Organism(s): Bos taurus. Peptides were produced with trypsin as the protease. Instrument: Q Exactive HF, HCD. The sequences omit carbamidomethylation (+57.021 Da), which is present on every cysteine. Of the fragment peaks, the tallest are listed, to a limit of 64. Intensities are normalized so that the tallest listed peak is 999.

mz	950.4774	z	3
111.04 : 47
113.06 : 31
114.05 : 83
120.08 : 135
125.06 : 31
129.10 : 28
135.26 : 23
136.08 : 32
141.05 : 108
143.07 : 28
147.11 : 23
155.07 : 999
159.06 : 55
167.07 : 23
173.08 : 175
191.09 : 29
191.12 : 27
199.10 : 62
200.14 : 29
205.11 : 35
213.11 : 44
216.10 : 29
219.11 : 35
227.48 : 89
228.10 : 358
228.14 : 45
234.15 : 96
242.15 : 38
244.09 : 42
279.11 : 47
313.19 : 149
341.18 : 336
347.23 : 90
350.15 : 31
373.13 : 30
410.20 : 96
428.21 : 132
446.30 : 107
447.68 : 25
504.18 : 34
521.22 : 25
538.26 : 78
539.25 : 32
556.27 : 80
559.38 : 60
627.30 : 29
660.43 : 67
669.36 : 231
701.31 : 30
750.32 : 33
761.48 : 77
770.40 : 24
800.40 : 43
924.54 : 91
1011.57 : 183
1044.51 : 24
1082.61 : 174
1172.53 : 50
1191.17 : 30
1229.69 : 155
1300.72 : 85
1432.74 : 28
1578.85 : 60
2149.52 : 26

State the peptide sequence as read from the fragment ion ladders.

The precursor sits at m/z 950.4774 with charge 3+, so the neutral mass is 2848.410 Da.

From a start of water plus a proton (19.018), the y ions read from the C-terminal end:
y1 147.11: +128.09 = K
y2 234.15: +87.04 = S
y3 347.23: +113.08 = L/I
y4 446.30: +99.07 = V
y5 559.38: +113.08 = L/I
y6 660.43: +101.05 = T
y7 761.48: +101.05 = T
y8 924.54: +163.06 = Y
y9 1011.57: +87.03 = S
y10 1082.61: +71.04 = A
y11 1229.69: +147.08 = F
y12 1300.72: +71.03 = A
y? 1578.85: +278.13 = a gap (residues unknown)
Mass difference, last y ion to MH+: 1270.57 = a gap (residues unknown)

Starting from a proton (1.007), the b series reads from the N-terminus:
b1 114.05: +113.04 = A with the terminal +42.01
b2 228.10: +114.05 = N
b3 341.18: +113.08 = L/I
b4 428.21: +87.03 = S
b5 556.27: +128.06 = Q
b6 669.36: +113.09 = L/I
b7 800.40: +131.04 = M
b? 1172.53: +372.13 = a gap (residues unknown)

Between the cleavages of b 1172.53 and y 1578.85, by the precursor mass: 99.04 = V

The steps fix (ac)-ANLSQLM{372.13}V{278.13}AFASYTTLVLSK, where a mass stands for residues that they leave open. I and L are not distinguished.

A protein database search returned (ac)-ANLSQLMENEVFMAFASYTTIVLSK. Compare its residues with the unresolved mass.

- ENE: calculated 372.128, observed 372.13
- FM: calculated 278.109, observed 278.13
Whole peptide: calculated 2848.403 Da, measured 2848.410.

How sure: confident, 99%
Interpreted peaks: 114.05 b1; 120.08 immonium F; 129.10 y1-H2O; 136.08 immonium Y; 147.11 y1; 191.12 internal-AF-CO; 216.10 internal-SQ; 219.11 internal-AF; 228.10 b2; 234.15 y2; 242.15 internal-QL; 244.09 internal-EN; 279.11 internal-FM; 313.19 a3; 341.18 b3; 347.23 y3; 373.13 internal-ENE; 410.20 b4-H2O; 428.21 b4; 446.30 y4; 504.18 internal-MENE; 538.26 b5-H2O; 539.25 b5-NH3; 556.27 b5; 559.38 y5; 660.43 y6; 669.36 b6; 761.48 y7; 800.40 b7; 924.54 y8; 1011.57 y9; 1082.61 y10; 1172.53 b10; 1229.69 y11; 1300.72 y12; 1578.85 y14